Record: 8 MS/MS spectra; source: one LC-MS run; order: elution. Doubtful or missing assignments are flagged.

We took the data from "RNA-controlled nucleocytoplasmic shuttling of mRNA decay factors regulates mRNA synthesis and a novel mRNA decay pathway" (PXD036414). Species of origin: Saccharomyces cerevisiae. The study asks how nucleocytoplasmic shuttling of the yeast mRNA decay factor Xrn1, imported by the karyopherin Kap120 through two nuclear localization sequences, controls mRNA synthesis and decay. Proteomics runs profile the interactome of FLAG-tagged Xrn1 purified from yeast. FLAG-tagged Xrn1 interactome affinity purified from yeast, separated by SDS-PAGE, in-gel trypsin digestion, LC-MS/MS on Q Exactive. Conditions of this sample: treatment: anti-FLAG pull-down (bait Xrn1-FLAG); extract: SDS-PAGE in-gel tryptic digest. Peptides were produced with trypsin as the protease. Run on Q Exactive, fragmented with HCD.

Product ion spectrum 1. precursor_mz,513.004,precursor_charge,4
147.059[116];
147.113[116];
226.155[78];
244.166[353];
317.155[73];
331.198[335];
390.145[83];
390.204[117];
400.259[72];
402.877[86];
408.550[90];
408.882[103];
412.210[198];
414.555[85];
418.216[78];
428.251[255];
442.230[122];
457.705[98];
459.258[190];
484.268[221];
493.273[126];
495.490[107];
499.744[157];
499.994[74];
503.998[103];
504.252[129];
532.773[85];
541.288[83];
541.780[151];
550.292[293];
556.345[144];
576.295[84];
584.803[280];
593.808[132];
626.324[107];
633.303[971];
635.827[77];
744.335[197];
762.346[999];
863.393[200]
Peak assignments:
| m/z | ion |
|---|---|
| 147.11 | y1 |
| 244.17 | y2 |
| 331.20 | y3 |
| 459.26 | y4 |
| 633.30 | y5 |
| 317.16 | y5(2+) |
| 762.35 | y6 |
| 863.39 | y7 |
| 428.25 | b4 |
| 556.35 | b5 |
| 493.27 | b10(2+) |
| 550.29 | b11(2+) |
| 593.81 | b12(2+) |
| 226.16 | y2-18 |
| 442.23 | y4-17 |
| 744.34 | y6-18 |
| 484.27 | b10-18(2+) |
| 541.29 | b11-18(2+) |
| 541.78 | b11-17(2+) |
| 584.80 | b12-18(2+) |
| 400.26 | a4 |
| 390.15 | int. C[Propionamide]QS |
First choice: KGEIKPSSGTNSTEC[Propionamide]QSPK, high

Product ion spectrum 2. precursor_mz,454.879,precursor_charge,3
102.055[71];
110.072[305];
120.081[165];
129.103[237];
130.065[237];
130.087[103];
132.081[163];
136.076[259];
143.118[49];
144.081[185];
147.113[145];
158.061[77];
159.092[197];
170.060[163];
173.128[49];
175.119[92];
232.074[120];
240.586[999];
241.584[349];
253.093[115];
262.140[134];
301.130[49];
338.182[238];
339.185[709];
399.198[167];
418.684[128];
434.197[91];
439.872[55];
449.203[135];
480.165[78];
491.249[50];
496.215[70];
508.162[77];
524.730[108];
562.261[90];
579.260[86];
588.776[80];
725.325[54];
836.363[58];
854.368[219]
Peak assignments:
| m/z | ion |
|---|---|
| 147.11 | y1 |
| 262.14 | y2 |
| 399.20 | y3 |
| 562.26 | y4 |
| 725.33 | y5 |
| 854.37 | y6 |
| 524.73 | y7(2+) |
| 588.78 | y8(2+) |
| 129.10 | y1-18 |
| 130.09 | y1-17 |
| 836.36 | y6-18 |
| 418.68 | y6-18(2+) |
| 491.25 | b3-18 |
| 449.20 | precursor-17(3+) |
| 102.06 | immonium E |
| 110.07 | immonium H |
| 136.08 | immonium Y |
| 159.09 | immonium W |
First choice: WKH[Carbamidomethyl]EYYHDK, low or WK[Carbamidomethyl]HEYYHDK, very low
The site of the modification is ambiguous.

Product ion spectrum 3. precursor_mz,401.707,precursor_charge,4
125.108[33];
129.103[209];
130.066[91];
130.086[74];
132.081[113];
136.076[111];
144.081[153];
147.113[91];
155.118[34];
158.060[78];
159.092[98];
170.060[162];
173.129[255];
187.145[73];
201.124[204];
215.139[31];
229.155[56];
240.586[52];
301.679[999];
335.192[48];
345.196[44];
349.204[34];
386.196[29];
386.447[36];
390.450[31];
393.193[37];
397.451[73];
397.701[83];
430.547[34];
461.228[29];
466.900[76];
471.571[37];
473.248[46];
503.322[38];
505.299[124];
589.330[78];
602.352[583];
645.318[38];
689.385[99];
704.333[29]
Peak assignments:
| m/z | ion |
|---|---|
| 147.11 | y1 |
| 503.32 | y4 |
| 349.20 | y5(2+) |
| 645.32 | y9(2+) |
| 430.55 | y9(3+) |
| 473.25 | y10(3+) |
| 129.10 | y1-18 |
| 130.09 | y1-17 |
| 397.45 | precursor-17(4+) |
| 136.08 | immonium Y |
| 159.09 | immonium W |
| 397.70 | precursor-17(4+) 13C |
First choice: WKHEYYH[Carbamidomethyl]DKLK, very low

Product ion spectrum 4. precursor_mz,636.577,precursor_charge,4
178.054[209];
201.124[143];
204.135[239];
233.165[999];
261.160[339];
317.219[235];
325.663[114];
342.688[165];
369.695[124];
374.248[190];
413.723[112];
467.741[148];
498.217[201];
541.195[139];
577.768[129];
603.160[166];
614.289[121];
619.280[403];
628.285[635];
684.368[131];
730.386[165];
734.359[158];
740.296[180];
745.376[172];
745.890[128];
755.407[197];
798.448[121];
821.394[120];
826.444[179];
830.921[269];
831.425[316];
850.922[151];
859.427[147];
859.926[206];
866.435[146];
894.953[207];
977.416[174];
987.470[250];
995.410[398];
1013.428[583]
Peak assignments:
| m/z | ion |
|---|---|
| 204.14 | y2 |
| 317.22 | y3 |
| 730.39 | y13(2+) |
| 830.92 | y15(2+) |
| 859.43 | y16(2+) |
| 894.95 | y17(2+) |
| 684.37 | b6 |
| 342.69 | b6(2+) |
| 755.41 | b7 |
| 826.44 | b8 |
| 413.72 | b8(2+) |
| 850.92 | y16-17(2+) |
| 369.70 | b7-17(2+) |
| 866.44 | b9-17 |
| 577.77 | b12-17(2+) |
| 798.45 | a8 |
| 831.43 | y15(2+) 13C |
| 859.93 | y16(2+) 13C |
First choice: LKDQQAAAGNSSQDNK[Carbamidomethyl]QANTVLGK, very low or LKDQQAAAGNSSQD[Carbamidomethyl]NKQANTVLGK, very low
The site of the modification is ambiguous.

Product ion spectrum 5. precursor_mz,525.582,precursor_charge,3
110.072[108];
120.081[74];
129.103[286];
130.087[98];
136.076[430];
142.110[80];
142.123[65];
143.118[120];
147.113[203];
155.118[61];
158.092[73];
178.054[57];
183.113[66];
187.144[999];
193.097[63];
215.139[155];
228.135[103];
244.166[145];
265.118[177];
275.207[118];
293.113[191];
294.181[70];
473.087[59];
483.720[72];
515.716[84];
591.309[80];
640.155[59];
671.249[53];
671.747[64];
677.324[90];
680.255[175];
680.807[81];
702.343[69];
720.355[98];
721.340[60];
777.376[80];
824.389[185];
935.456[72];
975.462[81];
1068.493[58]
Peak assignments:
| m/z | ion |
|---|---|
| 147.11 | y1 |
| 275.21 | y2 |
| 591.31 | y5 |
| 777.38 | y6 |
| 1068.49 | y8 |
| 680.81 | y10(2+) |
| 215.14 | b2 |
| 129.10 | y1-18 |
| 130.09 | y1-17 |
| 187.14 | a2 |
| 265.12 | int. YE-28 |
| 293.11 | int. YE |
| 136.08 | immonium Y |
First choice: TIYEYQE[Carbamidomethyl]SNDKK, very low or TIYE[Carbamidomethyl]YQESNDKK, very low
The site of the modification is ambiguous.

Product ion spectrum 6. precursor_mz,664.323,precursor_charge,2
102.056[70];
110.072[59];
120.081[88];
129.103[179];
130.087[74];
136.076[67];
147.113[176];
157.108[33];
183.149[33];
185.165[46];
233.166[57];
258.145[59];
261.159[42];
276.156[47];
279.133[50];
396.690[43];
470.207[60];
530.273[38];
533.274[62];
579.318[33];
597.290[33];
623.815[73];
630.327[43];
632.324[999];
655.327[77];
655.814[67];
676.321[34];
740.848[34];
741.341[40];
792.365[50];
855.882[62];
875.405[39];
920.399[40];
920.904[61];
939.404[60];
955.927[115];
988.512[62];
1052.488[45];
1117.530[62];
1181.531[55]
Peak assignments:
| m/z | ion |
|---|---|
| 147.11 | y1 |
| 276.16 | y2 |
| 530.27 | b4 |
| 792.37 | b6 |
| 396.69 | b6(2+) |
| 939.40 | b7 |
| 470.21 | b7(2+) |
| 1052.49 | b8 |
| 1181.53 | b9 |
| 129.10 | y1-18 |
| 130.09 | y1-17 |
| 258.15 | y2-18 |
| 875.41 | b7-64 |
| 1117.53 | b9-64 |
| 632.32 | precursor-64(2+) |
| 655.81 | precursor-17(2+) |
| 102.06 | immonium E |
| 120.08 | immonium F |
First choice: RFPEVM[Dioxidation]M[Oxidation]LEK, high

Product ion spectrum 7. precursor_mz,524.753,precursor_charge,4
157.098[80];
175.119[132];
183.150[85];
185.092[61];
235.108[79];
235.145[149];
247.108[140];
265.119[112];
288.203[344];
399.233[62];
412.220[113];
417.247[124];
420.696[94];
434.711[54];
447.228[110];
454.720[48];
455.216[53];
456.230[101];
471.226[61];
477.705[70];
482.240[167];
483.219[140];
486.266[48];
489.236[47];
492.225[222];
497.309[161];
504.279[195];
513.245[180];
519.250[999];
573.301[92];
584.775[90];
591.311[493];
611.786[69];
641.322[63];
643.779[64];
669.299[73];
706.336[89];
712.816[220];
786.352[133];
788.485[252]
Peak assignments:
| m/z | ion |
|---|---|
| 611.79 | y9(2+) |
| 669.30 | y10(2+) |
| 712.82 | y11(2+) |
| 786.35 | y12(2+) |
| 185.09 | b2 |
| 412.22 | b5 |
| 157.10 | a2 |
First choice: SPLGGIFSDIEHNH[Carbamidomethyl]C[Carbamidomethyl]VEK, very low or SPLGGIFSDIEH[Carbamidomethyl]NHC[Carbamidomethyl]VEK, very low or SPLGGIFSDIEHNHC[Carbamidomethyl]VE[Carbamidomethyl]K, very low
The site of the modification is ambiguous.

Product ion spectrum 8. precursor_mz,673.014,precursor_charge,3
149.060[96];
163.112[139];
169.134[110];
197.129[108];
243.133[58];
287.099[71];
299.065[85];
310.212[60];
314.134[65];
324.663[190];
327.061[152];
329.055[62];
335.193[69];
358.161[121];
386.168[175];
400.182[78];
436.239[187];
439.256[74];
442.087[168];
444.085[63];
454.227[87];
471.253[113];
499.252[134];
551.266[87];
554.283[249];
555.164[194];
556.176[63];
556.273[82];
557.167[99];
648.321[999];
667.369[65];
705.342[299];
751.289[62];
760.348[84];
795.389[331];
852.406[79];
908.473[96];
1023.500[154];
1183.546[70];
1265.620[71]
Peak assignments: none made
First choice: no confident match